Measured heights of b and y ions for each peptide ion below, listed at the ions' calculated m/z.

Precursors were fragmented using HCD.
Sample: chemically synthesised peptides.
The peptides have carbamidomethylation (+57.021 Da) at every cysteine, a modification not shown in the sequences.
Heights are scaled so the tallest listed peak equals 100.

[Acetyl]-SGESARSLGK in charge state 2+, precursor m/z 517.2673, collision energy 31
147.113: 27 [y1]
187.071: 37 [b2]
204.134: 59 [y2]
316.114: 16 [b3]
316.198: 1 [y6++]
317.218: 5 [y3]
359.162: 2 [b7++]
359.714: 36 [y7++]
403.146: 5 [b4]
404.250: 8 [y4]
424.235: 15 [y8++]
452.746: 100 [y9++]
560.352: 12 [y5]
630.284: 10 [b6]
631.389: 24 [y6]
717.316: 14 [b7]
718.421: 85 [y7]
830.400: 41 [b8]
847.463: 11 [y8]
887.422: 38 [b9]
904.485: 23 [y9]

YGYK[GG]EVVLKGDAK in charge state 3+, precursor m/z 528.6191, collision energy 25
147.113: 11 [y1]
218.150: 79 [y2]
221.092: 7 [b2]
316.192: 4 [y6++]
365.727: 7 [y7++]
390.198: 13 [y4]
415.261: 4 [y8++]
427.706: 4 [b6++]
477.240: 5 [b7++]
518.293: 11 [y5]
600.851: 18 [y10++]
626.293: 6 [b4]
631.377: 23 [y6]
682.383: 23 [y11++]
683.854: 100 [b11++]
710.893: 50 [y12++]
719.372: 4 [b12++]
730.446: 8 [y7]
755.336: 11 [b5]
854.404: 15 [b6]
953.473: 14 [b7]
1066.557: 10 [b8]

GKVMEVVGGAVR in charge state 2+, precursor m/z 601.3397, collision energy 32
175.119: 12 [y1]
186.124: 84 [b2]
274.187: 2 [y2]
285.192: 46 [b3]
345.224: 1 [y3]
402.246: 7 [y4]
416.233: 13 [b4]
459.267: 40 [y5]
545.275: 10 [b5]
558.336: 51 [y6]
572.829: 5 [y11++]
644.344: 10 [b6]
657.404: 48 [y7]
743.412: 5 [b7]
786.447: 59 [y8]
917.487: 100 [y9]
928.492: 1 [b10]
1016.556: 56 [y10]

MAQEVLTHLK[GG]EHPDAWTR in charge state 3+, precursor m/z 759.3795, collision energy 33
175.119: 34 [y1]
203.085: 20 [b2]
331.143: 30 [b3]
373.185: 13 [y6++]
441.714: 8 [y7++]
460.186: 22 [b4]
462.246: 10 [y3]
533.283: 58 [y4]
559.254: 10 [b5]
627.305: 12 [y9++]
648.310: 13 [y5]
683.847: 25 [y10++]
745.363: 100 [y6]
752.376: 62 [y11++]
802.900: 65 [y12++]
859.442: 68 [y13++]
882.422: 42 [y7]
908.976: 44 [y14++]
973.498: 43 [y15++]
1011.464: 25 [y8]
1037.527: 12 [y16++]
1073.045: 12 [y17++]
1253.602: 39 [y9]
1366.686: 23 [y10]

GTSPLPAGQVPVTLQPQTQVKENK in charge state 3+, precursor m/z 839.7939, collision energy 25
261.156: 3 [y2]
343.161: 6 [b4]
390.198: 2 [y3]
456.245: 15 [b5]
518.293: 3 [y4]
536.293: 14 [y9++]
600.323: 1 [y10++]
617.362: 2 [y5]
624.335: 3 [b7]
707.388: 2 [y12++]
745.420: 1 [y6]
805.449: 18 [y14++]
846.468: 3 [y7]
854.983: 5 [y15++]
908.484: 2 [b10]
919.013: 2 [y16++]
947.523: 12 [y17++]
983.042: 5 [y18++]
1031.568: 100 [y19++]
1071.579: 21 [y9]
1088.110: 4 [y20++]
1136.637: 8 [y21++]
1180.153: 1 [y22++]
1199.638: 3 [y10]
1312.722: 1 [y11]
1413.770: 1 [y12]
1609.891: 7 [y14]

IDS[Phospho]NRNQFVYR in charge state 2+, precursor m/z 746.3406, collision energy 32
175.119: 63 [y1]
338.182: 22 [y2]
437.251: 12 [y3]
491.764: 8 [y7++]
548.786: 100 [y8++]
584.319: 17 [y4]
632.285: 36 [y9++]
712.378: 13 [y5]
826.421: 38 [y6]

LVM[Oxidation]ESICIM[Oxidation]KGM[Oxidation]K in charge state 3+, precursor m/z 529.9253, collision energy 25
213.160: 19 [b2]
351.170: 1 [y3]
360.195: 4 [b3]
450.211: 2 [y7++]
479.265: 1 [y4]
506.753: 2 [y8++]
550.269: 7 [y9++]
614.790: 18 [y10++]
626.300: 2 [y5]
647.814: 1 [b11++]
688.308: 100 [y11++]
737.842: 16 [y12++]
739.384: 2 [y6]
899.415: 3 [y7]
1099.531: 1 [y9]

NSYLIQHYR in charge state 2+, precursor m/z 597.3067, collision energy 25
175.119: 11 [y1]
202.082: 29 [b2]
338.182: 22 [y2]
358.696: 5 [y5++]
365.146: 71 [b3]
415.238: 13 [y6++]
475.241: 37 [y3]
478.230: 37 [b4]
496.769: 65 [y7++]
540.285: 48 [y8++]
591.314: 11 [b5]
603.300: 88 [y4]
716.384: 100 [y5]
719.372: 3 [b6]
829.468: 91 [y6]
856.431: 7 [b7]
992.531: 43 [y7]
1019.495: 6 [b8]
1079.563: 4 [y8]

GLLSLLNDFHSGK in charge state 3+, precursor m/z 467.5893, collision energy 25
147.113: 1 [y1]
171.113: 40 [b2]
204.134: 4 [y2]
284.197: 11 [b3]
288.150: 3 [y5++]
291.166: 12 [y3]
371.229: 4 [b4]
402.685: 9 [y7++]
428.225: 6 [y4]
459.227: 43 [y8++]
484.313: 1 [b5]
515.769: 41 [y9++]
559.285: 100 [y10++]
575.294: 8 [y5]
615.828: 82 [y11++]
690.321: 10 [y6]
804.363: 33 [y7]
917.448: 23 [y8]
1030.532: 4 [y9]
1117.564: 2 [y10]

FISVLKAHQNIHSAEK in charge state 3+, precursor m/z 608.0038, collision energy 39
147.113: 100 [y1]
261.160: 52 [b2]
276.155: 19 [y2]
286.145: 11 [y5++]
347.193: 27 [y3]
348.192: 15 [b3]
434.225: 71 [y4]
532.268: 21 [y9++]
567.786: 17 [y10++]
571.283: 55 [y5]
631.834: 16 [y11++]
684.367: 12 [y6]
688.376: 23 [y12++]
781.426: 32 [y14++]
798.410: 24 [y7]
837.968: 10 [y15++]
926.469: 23 [y8]
1063.528: 37 [y9]
1134.565: 35 [y10]

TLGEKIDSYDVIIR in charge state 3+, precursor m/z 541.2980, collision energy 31
175.119: 19 [y1]
215.139: 42 [b2]
288.203: 24 [y2]
401.287: 52 [y3]
500.355: 56 [y4]
611.346: 33 [y10++]
615.382: 70 [y5]
642.382: 5 [b6]
675.867: 3 [y11++]
704.378: 100 [y12++]
757.409: 3 [b7]
760.920: 17 [y13++]
778.446: 19 [y6]
844.441: 13 [b8]
865.478: 32 [y7]
980.505: 87 [y8]
1093.589: 55 [y9]
1122.531: 11 [b10]

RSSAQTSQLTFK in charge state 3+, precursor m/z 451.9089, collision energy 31
147.113: 24 [y1]
201.608: 2 [b4++]
244.140: 3 [b2]
254.660: 1 [y4++]
265.638: 6 [b5++]
294.181: 30 [y2]
316.162: 4 [b6++]
331.172: 31 [b3]
362.205: 2 [y6++]
395.229: 39 [y3]
402.210: 100 [b4]
508.313: 37 [y4]
530.268: 60 [b5]
555.793: 3 [y10++]
631.316: 9 [b6]
636.372: 24 [y5]
718.348: 4 [b7]
723.404: 41 [y6]
824.451: 35 [y7]
846.406: 5 [b8]